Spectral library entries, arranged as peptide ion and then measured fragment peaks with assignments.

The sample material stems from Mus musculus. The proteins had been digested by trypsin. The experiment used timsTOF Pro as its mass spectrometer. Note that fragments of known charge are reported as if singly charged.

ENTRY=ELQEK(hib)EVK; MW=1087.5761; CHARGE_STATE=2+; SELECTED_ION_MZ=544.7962
Mass       intensity  label
195.151    22
215.139    35         a2
243.134    26         b2
246.182    22         y2
273.134    19
312.155    31
317.194    35
330.130    15
344.187    23
353.183    201        b3-18
357.216    68         y3-18
371.198    32         b3
375.222    69         y3
383.199    26
415.213    91         y6-17^2+
418.203    21
423.738    84         y6^2+
437.205    36
438.205    40
443.254    22
466.203    32
473.233    33
476.241    24
482.217    28         b4-18
483.227    37
535.316    30
536.775    37
559.315    41
565.260    21
583.272    36
589.355    456        y4
627.324    17
641.271    17
678.348    28
679.327    59
683.380    21
688.364    96
696.356    103        b5-18
700.389    34         y5-18
701.366    32         y5-17
714.368    23         b5
718.397    840        y5
741.382    16
759.400    233
790.366    24
793.418    19
811.431    45
812.417    49
825.403    88         b6-18
828.443    68         y6-18
829.429    145        y6-17
843.403    37         b6
846.457    999        y6
849.492    18
859.486    23
924.470    52         b7-18
959.527    152        y7
1035.545   39
1053.557   159
1070.574   410
1071.464   45
1088.583   788        precursor
1089.546   252
1090.628   127
Chance of being right: 90%